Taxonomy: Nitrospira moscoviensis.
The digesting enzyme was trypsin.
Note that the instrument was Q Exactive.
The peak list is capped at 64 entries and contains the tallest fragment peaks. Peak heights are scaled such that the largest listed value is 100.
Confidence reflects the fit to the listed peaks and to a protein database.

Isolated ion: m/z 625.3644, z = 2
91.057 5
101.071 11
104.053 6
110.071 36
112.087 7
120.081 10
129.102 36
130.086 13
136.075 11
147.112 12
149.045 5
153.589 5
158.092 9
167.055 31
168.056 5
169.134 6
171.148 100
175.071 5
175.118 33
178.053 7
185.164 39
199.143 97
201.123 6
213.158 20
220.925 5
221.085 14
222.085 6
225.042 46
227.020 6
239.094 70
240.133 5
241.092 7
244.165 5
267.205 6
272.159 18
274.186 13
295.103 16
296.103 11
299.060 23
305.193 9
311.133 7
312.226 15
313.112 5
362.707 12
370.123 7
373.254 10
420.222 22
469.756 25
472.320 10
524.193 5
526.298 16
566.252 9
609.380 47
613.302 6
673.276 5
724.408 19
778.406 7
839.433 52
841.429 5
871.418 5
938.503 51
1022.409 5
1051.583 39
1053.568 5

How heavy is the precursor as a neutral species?
Result 1248.714 Da; calc: (m/z − 1.00728) × 2.

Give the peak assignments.
imm(H) = 110.071; imm(R-NH3) = 112.087; y1-NH3 = 158.092; a2 = 171.148; y1 = 175.118; internal-VI-CO = 185.164; b2 = 199.143; internal-VI = 213.158; y2 = 274.186; y5^2 = 305.193; b3 = 312.226; y6^2 = 362.707; y3 = 373.254; y7^2 = 420.222; y8^2 = 469.756; y4 = 472.320; y9^2 = 526.298; y5 = 609.380; y6 = 724.408; b7 = 778.406; y7 = 839.433; y8 = 938.503; y9 = 1051.583

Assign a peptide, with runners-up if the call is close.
{"VVIVDDHVVVR": "99%"}

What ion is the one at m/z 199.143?
The annotation at m/z 199.143 is b2, which stands for the first 2 residues (VV), charge 1+.

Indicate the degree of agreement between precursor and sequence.
By calculation the m/z is 625.3668, which means an error of -3.8 ppm.

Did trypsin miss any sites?
Zero missed sites.